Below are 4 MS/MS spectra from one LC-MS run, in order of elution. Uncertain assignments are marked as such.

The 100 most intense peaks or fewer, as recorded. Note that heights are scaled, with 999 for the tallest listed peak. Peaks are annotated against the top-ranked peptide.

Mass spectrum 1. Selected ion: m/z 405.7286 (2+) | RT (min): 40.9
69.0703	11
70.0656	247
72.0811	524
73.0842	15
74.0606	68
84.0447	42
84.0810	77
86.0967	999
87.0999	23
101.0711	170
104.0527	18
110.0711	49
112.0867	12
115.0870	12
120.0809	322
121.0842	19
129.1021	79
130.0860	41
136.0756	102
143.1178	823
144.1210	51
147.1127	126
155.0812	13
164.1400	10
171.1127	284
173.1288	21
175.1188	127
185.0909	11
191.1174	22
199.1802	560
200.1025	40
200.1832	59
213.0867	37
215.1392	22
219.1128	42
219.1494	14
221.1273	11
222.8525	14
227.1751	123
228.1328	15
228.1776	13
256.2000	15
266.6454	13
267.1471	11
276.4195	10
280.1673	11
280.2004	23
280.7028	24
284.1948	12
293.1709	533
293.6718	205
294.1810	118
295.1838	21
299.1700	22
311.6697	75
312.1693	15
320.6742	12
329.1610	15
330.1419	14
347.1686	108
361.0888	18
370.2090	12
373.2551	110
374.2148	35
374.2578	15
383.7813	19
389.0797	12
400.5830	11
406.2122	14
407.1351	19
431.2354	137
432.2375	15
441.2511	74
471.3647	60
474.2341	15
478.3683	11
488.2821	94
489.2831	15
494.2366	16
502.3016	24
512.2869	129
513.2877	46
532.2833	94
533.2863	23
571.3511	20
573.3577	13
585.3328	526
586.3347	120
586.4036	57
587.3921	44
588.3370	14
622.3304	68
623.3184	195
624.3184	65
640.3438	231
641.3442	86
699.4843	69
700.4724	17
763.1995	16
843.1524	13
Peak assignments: none made
Proposed sequence: no reliable match

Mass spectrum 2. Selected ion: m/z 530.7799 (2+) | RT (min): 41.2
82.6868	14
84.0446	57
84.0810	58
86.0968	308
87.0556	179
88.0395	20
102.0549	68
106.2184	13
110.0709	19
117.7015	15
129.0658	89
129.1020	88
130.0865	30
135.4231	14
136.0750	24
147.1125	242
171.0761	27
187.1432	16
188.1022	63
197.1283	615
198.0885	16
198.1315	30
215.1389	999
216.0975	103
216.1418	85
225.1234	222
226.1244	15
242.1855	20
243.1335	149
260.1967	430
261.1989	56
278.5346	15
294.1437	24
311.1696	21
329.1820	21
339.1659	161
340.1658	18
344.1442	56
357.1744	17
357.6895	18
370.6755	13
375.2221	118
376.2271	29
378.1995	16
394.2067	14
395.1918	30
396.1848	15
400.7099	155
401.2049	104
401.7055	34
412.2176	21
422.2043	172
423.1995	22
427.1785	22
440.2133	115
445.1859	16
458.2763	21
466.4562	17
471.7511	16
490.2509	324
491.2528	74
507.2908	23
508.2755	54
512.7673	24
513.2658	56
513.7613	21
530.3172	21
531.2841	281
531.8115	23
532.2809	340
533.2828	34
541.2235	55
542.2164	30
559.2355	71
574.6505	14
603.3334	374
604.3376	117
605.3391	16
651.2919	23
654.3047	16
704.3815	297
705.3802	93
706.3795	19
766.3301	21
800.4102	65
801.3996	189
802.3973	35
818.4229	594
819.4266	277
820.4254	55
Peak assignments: 147.11 -> y1 +K, 260.20 -> y2 +L, 818.42 -> y7, 243.13 -> b2 +EL, 559.24 -> b5 +SDN, 129.10 -> y1-H2O, 130.09 -> y1-NH3, 242.19 -> y2-H2O, 357.69 -> y6-NH3^2, 800.41 -> y7-H2O, 801.40 -> y7-NH3, 400.71 -> y7-H2O^2, 401.20 -> y7-NH3^2, 225.12 -> b2-H2O, 427.18 -> b4-H2O, 541.22 -> b5-H2O, 654.30 -> b6-H2O, 102.05 -> a1, 215.14 -> a2, 339.17 -> internal-NIE-H2O, 357.17 -> internal-NIE, 84.04 -> immonium E-H2O, 84.08 -> immonium K-NH3, 86.10 -> immonium L/I, 87.06 -> immonium N, 88.04 -> immonium D, 216.14 -> a2 isotope, 226.12 -> b2-H2O isotope, 261.20 -> y2 isotope, 340.17 -> internal-NIE-H2O isotope, 401.71 -> y7-NH3^2 isotope, 802.40 -> y7-NH3 isotope, 819.43 -> y7 isotope, 820.43 -> y7 2nd isotope
Proposed sequence: ELSDNIELK 0.85
Precursor error: +0.4 ppm
Cleavages seen: 4 of 8
Source protein: UvrABC system protein A (uvrA, P73412)
Order not shown by the fragments: E1-L2, S3-N5, I6-E7

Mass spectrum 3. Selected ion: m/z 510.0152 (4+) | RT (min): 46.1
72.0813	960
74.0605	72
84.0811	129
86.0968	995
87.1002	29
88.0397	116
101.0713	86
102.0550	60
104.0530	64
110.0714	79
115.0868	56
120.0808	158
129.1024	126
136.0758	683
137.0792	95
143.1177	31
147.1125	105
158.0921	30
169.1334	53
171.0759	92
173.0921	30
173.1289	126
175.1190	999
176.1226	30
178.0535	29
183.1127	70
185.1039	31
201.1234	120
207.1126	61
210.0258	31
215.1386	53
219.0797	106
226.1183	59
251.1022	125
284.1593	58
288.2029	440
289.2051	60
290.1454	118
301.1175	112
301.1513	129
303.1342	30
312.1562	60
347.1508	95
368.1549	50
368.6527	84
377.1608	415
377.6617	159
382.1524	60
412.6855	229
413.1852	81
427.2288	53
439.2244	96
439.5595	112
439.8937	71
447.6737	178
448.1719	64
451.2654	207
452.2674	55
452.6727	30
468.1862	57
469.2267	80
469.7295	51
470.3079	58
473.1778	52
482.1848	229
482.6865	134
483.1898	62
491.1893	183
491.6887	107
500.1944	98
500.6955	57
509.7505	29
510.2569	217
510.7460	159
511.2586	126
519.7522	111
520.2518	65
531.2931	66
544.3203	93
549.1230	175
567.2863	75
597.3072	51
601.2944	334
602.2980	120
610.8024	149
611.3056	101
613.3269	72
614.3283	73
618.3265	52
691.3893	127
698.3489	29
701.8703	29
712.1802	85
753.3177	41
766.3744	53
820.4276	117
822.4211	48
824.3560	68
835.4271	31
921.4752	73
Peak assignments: 175.12 -> y1 +R, 290.15 -> y2 +D, 601.29 -> y5 +PVD, 301.15 -> y5^2, 824.36 -> b7, 412.69 -> b7^2, 469.23 -> b8^2 +I, 519.75 -> b9^2 +T, 158.09 -> y1-NH3, 567.29 -> b10-H2O^2, 610.80 -> b11-H2O^2, 312.16 -> internal-PVD, 72.08 -> immonium V, 74.06 -> immonium T, 86.10 -> immonium L/I, 88.04 -> immonium D, 102.06 -> immonium E, 110.07 -> immonium H, 87.10 -> immonium L/I isotope, 176.12 -> y1 isotope, 413.19 -> b7^2 isotope, 469.73 -> b8^2 isotope, 520.25 -> b9^2 isotope, 602.30 -> y5 isotope, 611.31 -> b11-H2O^2 isotope
Proposed sequence: HRETNADITLSVVPVDDR 0.90
Precursor error: +1.5 ppm
Cleavages seen: 6 of 17
Source protein: Glucose-1-phosphate adenylyltransferase (glgC, P52415)
Order not shown by the fragments: H1-D7, L10-V13, P14-D16

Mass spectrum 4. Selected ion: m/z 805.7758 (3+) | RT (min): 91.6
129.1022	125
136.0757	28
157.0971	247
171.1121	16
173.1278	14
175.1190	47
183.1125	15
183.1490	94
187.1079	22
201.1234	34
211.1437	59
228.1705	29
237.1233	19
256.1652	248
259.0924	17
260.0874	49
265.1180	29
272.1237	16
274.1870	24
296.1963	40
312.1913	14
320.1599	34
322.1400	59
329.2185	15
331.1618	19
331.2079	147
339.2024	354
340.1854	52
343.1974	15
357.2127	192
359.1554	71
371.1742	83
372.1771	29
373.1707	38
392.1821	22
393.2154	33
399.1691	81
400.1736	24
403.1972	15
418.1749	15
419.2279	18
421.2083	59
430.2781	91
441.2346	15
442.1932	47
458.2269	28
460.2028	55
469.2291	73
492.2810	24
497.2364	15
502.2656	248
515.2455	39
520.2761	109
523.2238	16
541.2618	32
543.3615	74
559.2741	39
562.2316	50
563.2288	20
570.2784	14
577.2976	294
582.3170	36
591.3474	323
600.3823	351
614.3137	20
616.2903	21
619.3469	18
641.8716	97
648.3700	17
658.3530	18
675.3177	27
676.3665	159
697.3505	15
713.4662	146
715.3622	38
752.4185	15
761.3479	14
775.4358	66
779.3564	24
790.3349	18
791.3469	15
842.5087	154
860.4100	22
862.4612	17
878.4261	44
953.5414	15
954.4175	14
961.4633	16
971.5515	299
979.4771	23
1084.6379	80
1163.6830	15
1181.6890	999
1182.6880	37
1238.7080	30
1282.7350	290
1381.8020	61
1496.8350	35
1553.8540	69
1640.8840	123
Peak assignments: none made
Proposed sequence: not identified

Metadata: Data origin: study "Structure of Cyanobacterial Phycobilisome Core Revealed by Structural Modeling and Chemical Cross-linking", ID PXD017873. The biological source of the sample is Synechocystis sp. PCC 6803 substr. GT-S. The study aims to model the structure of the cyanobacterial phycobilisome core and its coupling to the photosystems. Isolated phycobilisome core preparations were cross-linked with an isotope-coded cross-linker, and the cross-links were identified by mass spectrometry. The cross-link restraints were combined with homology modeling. Experimental condition: treatment: BS3 chemical cross-linking. Proteolytic enzyme: trypsin. Instrument = Q Exactive HF.